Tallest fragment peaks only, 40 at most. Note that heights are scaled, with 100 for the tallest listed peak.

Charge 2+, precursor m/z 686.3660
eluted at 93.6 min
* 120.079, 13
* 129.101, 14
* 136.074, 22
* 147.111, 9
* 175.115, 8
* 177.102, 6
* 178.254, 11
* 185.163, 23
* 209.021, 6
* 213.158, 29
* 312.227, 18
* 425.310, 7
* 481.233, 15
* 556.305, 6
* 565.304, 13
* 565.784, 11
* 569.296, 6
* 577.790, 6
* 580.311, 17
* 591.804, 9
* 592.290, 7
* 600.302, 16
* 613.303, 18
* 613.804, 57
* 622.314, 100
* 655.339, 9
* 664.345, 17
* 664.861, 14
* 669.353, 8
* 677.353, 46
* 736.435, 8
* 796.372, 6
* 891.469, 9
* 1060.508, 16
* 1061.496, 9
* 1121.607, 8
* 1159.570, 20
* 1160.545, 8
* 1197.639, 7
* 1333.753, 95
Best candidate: VIVILTDVYGNK with a calcium ion in place of two protons (+37.947 Da) (unlocalised)
Posterior probability: 0.90
Alternative assignments: none close
Measured neutral mass: 1370.717 Da
Marked peaks: 677.35 [p-H2O^2], 213.16 [b2], 185.16 [a2], 136.07 [immonium Y], 1159.57 [y10], 312.23 [b3], 580.31 [y5], 1060.51 [y9], 481.23 [y4], 129.10 [y1-H2O], 891.47 [b8], 147.11 [y1], 425.31 [b4]

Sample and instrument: The protease used was trypsin. Fragmentation = HCD.